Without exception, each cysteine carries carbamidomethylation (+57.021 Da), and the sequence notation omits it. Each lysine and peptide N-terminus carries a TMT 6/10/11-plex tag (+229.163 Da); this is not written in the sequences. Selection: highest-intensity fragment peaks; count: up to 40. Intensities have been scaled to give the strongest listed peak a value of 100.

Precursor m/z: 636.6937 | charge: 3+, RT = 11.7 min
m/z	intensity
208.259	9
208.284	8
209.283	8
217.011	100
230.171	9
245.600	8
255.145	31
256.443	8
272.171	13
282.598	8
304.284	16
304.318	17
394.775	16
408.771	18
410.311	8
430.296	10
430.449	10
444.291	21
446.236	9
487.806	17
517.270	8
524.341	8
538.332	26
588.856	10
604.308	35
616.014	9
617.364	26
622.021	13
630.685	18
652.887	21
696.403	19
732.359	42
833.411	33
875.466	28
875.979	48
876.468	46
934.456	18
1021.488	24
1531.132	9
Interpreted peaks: 272.171 is y2, 446.236 is y4, 517.270 is y5, 604.308 is y6, 732.359 is y8, 833.411 is y9, 934.456 is y10, 1021.488 is y11, 408.771 is b4²⁺, 444.291 is b5²⁺, 487.806 is b6²⁺, 538.332 is b7²⁺, 588.856 is b8²⁺, 617.364 is b9²⁺, 652.887 is b10²⁺, 696.403 is b11²⁺, 255.145 is y2-NH3, 630.685 is precursor-H2O³⁺, 230.171 is whole tag
Rank 1: KGTAASTTGASASSPR
ID confidence: 99%
Mods: only the fixed ones; Elemental formula: C73[13C]8H140N22[15N]2O28; Mass error: +6.0 ppm; Matched intensity: 51%; Backbone bonds with an ion: 10 of 15; Precursor neutral mass: 1907.059 Da

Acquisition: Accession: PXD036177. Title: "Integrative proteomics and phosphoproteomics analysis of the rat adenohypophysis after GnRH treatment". This sample is of Rattus norvegicus origin. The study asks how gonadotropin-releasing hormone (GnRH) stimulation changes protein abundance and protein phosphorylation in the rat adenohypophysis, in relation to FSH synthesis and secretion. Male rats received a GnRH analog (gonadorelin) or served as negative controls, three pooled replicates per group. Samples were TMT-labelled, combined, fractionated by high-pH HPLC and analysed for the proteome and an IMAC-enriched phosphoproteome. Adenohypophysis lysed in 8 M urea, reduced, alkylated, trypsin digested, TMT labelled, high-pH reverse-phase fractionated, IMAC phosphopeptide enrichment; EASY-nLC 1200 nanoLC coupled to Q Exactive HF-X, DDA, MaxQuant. Experimental condition: material: adenohypophysis; multiplexed conditions: negative control and GnRH (gonadorelin) treated. The peptides result from digestion with trypsin. Spectra were acquired by HCD fragmentation.